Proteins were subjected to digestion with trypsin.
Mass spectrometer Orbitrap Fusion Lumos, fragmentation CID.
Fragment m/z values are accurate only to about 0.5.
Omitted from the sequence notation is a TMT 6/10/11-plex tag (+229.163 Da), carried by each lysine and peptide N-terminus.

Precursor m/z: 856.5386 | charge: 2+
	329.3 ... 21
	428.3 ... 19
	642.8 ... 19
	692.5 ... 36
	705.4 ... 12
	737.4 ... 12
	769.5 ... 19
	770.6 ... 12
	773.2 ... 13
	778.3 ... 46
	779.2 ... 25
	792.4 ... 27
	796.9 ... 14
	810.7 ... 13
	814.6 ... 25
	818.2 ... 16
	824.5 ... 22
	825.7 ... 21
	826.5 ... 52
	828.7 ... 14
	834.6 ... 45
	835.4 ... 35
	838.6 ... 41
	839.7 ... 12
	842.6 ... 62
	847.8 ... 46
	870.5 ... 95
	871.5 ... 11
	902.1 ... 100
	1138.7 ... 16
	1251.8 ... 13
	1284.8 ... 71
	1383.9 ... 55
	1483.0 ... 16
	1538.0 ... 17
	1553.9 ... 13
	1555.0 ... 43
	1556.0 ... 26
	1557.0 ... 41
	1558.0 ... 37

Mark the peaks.
y8 at 870.5, y10 +GK at 1284.8, y10²⁺ at 642.8, y11 +V at 1383.9, y11²⁺ at 692.5, b1 +V at 329.3, b2 +V at 428.3, b4 +GK at 842.6, b7 +PAQ at 1138.7, b8 +L at 1251.8, b10²⁺ +GT at 705.4, b11 +Q at 1538.0, b11²⁺ at 769.5, b4-H2O at 824.5, a4 at 814.6, prec-H2O²⁺ at 847.8, y8 iso1 at 871.5

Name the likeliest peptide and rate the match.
{"VVGKPAQLGTQR": "99%"}

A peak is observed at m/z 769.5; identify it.
For m/z 769.5, the assignment is b11²⁺: the first 11 residues (VVGKPAQLGTQ), charge 2+.

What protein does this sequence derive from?
182 kDa tankyrase-1-binding protein (TNKS1BP1, Q9C0C2), residues 824 to 835.

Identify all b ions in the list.
b1, b2, b4, b7, b8, b10 and b11.

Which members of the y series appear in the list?
y8, y10 and y11.